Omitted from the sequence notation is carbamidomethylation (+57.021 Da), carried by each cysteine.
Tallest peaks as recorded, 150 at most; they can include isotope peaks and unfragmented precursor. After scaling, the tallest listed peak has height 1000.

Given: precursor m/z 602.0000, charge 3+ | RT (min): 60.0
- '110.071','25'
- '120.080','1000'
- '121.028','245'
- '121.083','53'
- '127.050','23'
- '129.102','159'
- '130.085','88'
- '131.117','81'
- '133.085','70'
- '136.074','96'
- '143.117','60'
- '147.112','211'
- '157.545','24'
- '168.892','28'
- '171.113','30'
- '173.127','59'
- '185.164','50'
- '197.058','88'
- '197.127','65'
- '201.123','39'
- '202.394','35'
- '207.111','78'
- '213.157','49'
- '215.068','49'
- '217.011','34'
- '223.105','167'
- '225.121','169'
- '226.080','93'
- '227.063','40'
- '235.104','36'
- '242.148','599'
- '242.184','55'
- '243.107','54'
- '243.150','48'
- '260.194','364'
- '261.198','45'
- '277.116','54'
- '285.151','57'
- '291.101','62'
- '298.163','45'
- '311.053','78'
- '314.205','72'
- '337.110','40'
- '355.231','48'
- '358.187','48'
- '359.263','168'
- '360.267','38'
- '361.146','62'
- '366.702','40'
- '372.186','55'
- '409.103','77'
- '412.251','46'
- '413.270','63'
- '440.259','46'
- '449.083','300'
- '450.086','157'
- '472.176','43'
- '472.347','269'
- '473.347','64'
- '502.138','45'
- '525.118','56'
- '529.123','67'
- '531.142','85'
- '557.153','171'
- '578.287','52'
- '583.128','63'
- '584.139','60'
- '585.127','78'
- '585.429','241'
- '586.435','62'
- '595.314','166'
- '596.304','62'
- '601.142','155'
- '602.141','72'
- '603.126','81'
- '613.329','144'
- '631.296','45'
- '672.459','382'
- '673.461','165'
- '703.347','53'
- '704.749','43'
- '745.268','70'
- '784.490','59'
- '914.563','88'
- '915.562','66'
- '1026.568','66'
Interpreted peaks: 120.080 [immonium F]; 121.083 [immonium F isotope]; 129.102 [y1-H2O]; 130.085 [y1-NH3]; 147.112 [y1]; 173.127 [internal SI-CO]; 185.164 [internal LV-CO]; 201.123 [internal SI]; 207.111 [internal SF-CO]; 213.157 [internal LV]; 225.121 [b2-NH3]; 235.104 [internal SF]; 242.148 [b2]; 242.184 [y2-H2O]; 243.107 [internal NQ]; 243.150 [b2 isotope]; 260.194 [y2]; 261.198 [y2 isotope]; 277.116 [internal FE]; 285.151 [internal IGN]; 314.205 [internal SIL]; 355.231 [b3]; 359.263 [y3]; 360.267 [y3 isotope]; 372.186 [internal IGNS]; 412.251 [b4]; 413.270 [internal SILV]; 472.347 [y4]; 473.347 [y4 isotope]; 585.429 [y5]; 586.435 [y5 isotope]; 595.314 [b6-H2O]; 596.304 [b6-NH3]; 613.329 [b6]; 672.459 [y6]; 673.461 [y6 isotope]; 914.563 [y8]; 915.562 [y8 isotope]; 1026.568 [y9-NH3]
Best hit: IQIGNSFENQSILVLK isolated at M+1
ID confidence: 85%
Close rivals: other (15%)
Mods: none | Bond coverage: 11 of 15 | From protein: Carboxypeptidase A5 (CPA5, Q8WXQ8) | Protein positions: 163-178 | Precursor neutral mass: 1802.978 Da (M+1 peak)

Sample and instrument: Species: Homo sapiens. Digestion was done with trypsin. Fragmentation used: HCD.